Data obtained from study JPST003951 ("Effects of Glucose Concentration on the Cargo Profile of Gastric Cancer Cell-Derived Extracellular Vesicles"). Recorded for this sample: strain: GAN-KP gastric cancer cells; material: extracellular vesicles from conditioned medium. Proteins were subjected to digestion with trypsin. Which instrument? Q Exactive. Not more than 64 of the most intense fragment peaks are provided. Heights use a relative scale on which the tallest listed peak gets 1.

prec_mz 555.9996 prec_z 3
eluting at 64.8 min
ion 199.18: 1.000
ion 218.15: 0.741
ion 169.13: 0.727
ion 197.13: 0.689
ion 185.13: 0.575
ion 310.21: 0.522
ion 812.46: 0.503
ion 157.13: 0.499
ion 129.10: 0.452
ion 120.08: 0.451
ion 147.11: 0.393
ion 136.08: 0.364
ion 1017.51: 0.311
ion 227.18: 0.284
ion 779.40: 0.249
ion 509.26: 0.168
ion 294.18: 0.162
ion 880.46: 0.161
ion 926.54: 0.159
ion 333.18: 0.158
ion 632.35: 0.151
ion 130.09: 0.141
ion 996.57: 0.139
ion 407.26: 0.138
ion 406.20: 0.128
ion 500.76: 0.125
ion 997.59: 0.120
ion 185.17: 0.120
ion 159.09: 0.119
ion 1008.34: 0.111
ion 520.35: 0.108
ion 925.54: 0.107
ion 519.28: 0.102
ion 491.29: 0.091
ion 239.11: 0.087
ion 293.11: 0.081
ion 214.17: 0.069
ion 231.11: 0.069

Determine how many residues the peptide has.
14 amino acid residues.

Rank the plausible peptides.
LLPVLIHTFWIDAK
P(correct): 0.99

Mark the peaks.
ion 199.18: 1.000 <a2>
ion 218.15: 0.741 <y2>
ion 169.13: 0.727 <int PV-CO>
ion 197.13: 0.689 <int PV>
ion 185.13: 0.575 <none>
ion 310.21: 0.522 <int LPV>
ion 812.46: 0.503 <none>
ion 157.13: 0.499 <none>
ion 129.10: 0.452 <y1-H2O>
ion 120.08: 0.451 <immonium F>
ion 147.11: 0.393 <y1>
ion 136.08: 0.364 <none>
ion 1017.51: 0.311 <y8>
ion 227.18: 0.284 <b2>
ion 779.40: 0.249 <none>
ion 509.26: 0.168 <y8²⁺>
ion 294.18: 0.162 <none>
ion 880.46: 0.161 <y7>
ion 926.54: 0.159 <none>
ion 333.18: 0.158 <y3>
ion 632.35: 0.151 <y5>
ion 130.09: 0.141 <y1-NH3>
ion 996.57: 0.139 <none>
ion 407.26: 0.138 <none>
ion 406.20: 0.128 <none>
ion 500.76: 0.125 <none>
ion 997.59: 0.120 <none>
ion 185.17: 0.120 <none>
ion 159.09: 0.119 <immonium W>
ion 1008.34: 0.111 <none>
ion 520.35: 0.108 <none>
ion 925.54: 0.107 <none>
ion 519.28: 0.102 <none>
ion 491.29: 0.091 <none>
ion 239.11: 0.087 <int HT>
ion 293.11: 0.081 <none>
ion 214.17: 0.069 <none>
ion 231.11: 0.069 <none>

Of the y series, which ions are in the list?
y1, y2, y3, y5, y7 and y8.